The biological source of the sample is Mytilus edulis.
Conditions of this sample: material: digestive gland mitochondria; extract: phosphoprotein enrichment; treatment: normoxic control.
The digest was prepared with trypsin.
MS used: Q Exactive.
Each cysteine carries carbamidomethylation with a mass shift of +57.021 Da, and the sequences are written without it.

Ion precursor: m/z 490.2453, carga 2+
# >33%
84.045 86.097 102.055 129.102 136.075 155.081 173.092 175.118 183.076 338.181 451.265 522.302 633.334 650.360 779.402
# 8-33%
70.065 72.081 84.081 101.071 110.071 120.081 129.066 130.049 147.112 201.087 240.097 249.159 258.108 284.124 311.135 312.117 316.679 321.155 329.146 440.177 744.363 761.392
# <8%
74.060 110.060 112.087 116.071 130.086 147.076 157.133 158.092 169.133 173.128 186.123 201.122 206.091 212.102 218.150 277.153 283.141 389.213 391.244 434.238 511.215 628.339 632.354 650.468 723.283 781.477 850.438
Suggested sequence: EAEQALYR
Confidence: 99%
Other contenders: none
Formula: C42H66N12O15
Theoretical neutral mass: 978.4771 Da
Matched intensity: 73%
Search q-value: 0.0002
Protein match: Pyruvate kinase (MEDL_68275, A0A8S3VRA1)
Protein positions: 369-376
Precursor neutral mass: 978.476 Da
Residues the ladder does not order: none
Peak assignments: {"84.045": "imm(E-H2O)", "86.097": "imm(L/I)", "101.071": "imm(Q)", "102.055": "a1", "112.087": "imm(R-NH3)", "136.075": "imm(Y)", "158.092": "y1-NH3", "173.092": "a2", "175.118": "y1", "183.076": "b2-H2O", "201.087": "b2", "240.097": "EQ-H2O internal", "249.159": "LY-CO internal", "258.108": "EQ internal", "277.153": "LY internal", "311.135": "AEQ-H2O internal", "312.117": "b3-H2O", "321.155": "y2-NH3", "329.146": "AEQ internal", "338.181": "y2", "434.238": "y3-NH3", "440.177": "b4-H2O", "451.265": "y3", "511.215": "b5-H2O", "522.302": "y4", "633.334": "y5-NH3", "650.360": "y5", "761.392": "y6-H2O", "779.402": "y6", "850.438": "y7"}